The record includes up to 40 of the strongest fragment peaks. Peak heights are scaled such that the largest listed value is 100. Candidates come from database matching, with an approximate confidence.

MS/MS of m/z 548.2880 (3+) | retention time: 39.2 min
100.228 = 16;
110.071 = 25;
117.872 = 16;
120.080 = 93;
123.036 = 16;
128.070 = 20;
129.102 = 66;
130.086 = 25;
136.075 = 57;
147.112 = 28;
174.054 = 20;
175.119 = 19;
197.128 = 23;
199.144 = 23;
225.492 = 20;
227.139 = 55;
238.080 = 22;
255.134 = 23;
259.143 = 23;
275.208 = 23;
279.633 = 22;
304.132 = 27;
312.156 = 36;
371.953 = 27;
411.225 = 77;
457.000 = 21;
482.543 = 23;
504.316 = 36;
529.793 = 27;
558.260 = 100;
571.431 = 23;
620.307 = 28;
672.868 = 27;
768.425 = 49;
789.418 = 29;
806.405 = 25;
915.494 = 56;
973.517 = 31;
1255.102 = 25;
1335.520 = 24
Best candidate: (+26.02)-VEGVM(+15.99)LGFTYTQKK - high
PTMs: an acetaldehyde adduct on the N-terminus and oxidation on M5
Monoisotopic mass: 1641.8436 Da
Explained intensity: 57%
Order not fixed by the main ion series: V1-E2, L6-G7, T9-Y10, T11-Q12
Labelled peaks: {"120.080": "imm(F)", "129.102": "y1-H2O", "130.086": "y1-NH3", "136.075": "imm(Y)", "147.112": "y1", "227.139": "a2", "255.134": "b2", "275.208": "y2", "304.132": "GVM(+15.99) internal", "312.156": "b3", "411.225": "b4", "504.316": "y4", "558.260": "b5", "768.425": "y6", "915.494": "y7"}

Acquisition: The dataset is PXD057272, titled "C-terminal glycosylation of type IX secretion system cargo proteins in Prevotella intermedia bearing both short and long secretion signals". Sample: Prevotella intermedia ATCC 25611 = DSM 20706. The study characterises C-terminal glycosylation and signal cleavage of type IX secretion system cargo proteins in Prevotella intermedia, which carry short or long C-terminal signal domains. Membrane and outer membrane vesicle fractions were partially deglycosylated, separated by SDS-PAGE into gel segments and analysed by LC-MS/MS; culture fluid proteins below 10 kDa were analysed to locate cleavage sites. Recorded for this sample: strain: ATCC 25611; medium: brain-heart infusion and tryptic soy broth with hemin, vitamin K and cysteine; time: 24 h growth. Enzymatic digestion was performed using trypsin. The mass spectrometer was Orbitrap Fusion Lumos.